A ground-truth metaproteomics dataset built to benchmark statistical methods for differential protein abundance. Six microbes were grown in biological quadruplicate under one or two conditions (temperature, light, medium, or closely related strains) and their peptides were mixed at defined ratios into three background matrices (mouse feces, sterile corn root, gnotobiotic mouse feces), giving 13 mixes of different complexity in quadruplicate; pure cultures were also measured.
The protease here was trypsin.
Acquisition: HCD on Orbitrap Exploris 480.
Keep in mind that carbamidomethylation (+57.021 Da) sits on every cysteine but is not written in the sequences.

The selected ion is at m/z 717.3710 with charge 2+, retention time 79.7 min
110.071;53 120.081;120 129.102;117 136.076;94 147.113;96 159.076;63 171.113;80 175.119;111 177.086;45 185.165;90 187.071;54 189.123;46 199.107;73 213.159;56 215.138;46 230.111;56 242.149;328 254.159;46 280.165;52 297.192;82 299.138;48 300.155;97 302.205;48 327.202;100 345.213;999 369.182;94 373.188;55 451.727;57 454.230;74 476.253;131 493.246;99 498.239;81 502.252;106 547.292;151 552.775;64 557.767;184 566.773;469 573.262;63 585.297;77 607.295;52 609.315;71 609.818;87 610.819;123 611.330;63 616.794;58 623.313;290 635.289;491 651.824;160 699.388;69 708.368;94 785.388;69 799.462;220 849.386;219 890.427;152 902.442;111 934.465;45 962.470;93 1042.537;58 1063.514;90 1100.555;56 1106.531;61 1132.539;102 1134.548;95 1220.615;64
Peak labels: 635.289 -> b5; 566.773 -> b10++; 623.313 -> b11++; 799.462 -> y8; 557.767 -> b10-H2O++; 651.824 -> b12++; 902.442 -> b8; 502.252 -> b9++; 1132.539 -> b10; 493.246 -> b9-H2O++; 300.155 -> internal-ELG; 369.182 -> b3; 708.368 -> parent-H2O++; 171.113 -> y2-H2O; 451.727 -> b8++; 110.071 -> imm(H); 607.295 -> a5; 302.205 -> y3; 189.123 -> y2; 254.159 -> b2
Peptide: RPDEHPGLTELGL, secure
Theoretical neutral mass: 1432.7310 Da; Precursor error: -2.5 ppm; Cleavages seen: 8 of 12; Neutral mass: 1432.727 Da